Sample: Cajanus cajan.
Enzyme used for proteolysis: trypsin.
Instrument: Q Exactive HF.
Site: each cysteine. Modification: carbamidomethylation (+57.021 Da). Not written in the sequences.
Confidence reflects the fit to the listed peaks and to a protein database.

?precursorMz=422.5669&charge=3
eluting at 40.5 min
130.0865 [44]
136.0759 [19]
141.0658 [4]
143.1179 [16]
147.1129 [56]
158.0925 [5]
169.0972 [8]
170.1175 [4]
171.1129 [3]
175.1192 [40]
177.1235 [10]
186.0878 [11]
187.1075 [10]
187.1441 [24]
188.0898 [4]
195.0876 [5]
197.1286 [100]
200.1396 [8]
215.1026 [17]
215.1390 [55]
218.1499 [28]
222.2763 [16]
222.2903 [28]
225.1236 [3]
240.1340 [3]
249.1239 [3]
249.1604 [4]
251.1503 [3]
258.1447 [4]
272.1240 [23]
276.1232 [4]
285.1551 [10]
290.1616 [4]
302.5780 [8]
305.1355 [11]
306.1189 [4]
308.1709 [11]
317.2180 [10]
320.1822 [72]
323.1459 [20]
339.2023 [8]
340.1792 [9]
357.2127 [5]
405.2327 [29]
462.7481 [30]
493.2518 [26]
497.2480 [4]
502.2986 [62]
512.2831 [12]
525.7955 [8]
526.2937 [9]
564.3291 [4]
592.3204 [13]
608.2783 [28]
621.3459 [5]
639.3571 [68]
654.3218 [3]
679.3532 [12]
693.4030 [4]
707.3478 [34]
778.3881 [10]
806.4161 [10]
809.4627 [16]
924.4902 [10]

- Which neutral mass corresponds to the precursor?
  The calculation (m/z − 1.00728) × 3 returns 1264.679 Da.

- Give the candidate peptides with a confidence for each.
  EIVDGIHGQVAK
Match confidence: 0.99
Next best: none

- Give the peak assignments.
  y1-NH3 = 130.0865; int GI-CO = 143.1179; y1 = 147.1129; int GQ-CO = 158.0925; int GI = 171.1129; int GQ = 186.0878; int VD-CO = 187.1075; int HG = 195.0876; y2-H2O = 200.1396; int VD = 215.1026; a2 = 215.1390; y2 = 218.1499; b2-H2O = 225.1236; int IH = 251.1503; int VDG = 272.1240; int GQV = 285.1551; int GIH = 308.1709; y3 = 317.2180; y6++ = 320.1822; int HGQ = 323.1459; y8++ = 405.2327; y9++ = 462.7481; y5 = 502.2986; y10++ = 512.2831; y6 = 639.3571; y8 = 809.4627; y9 = 924.4902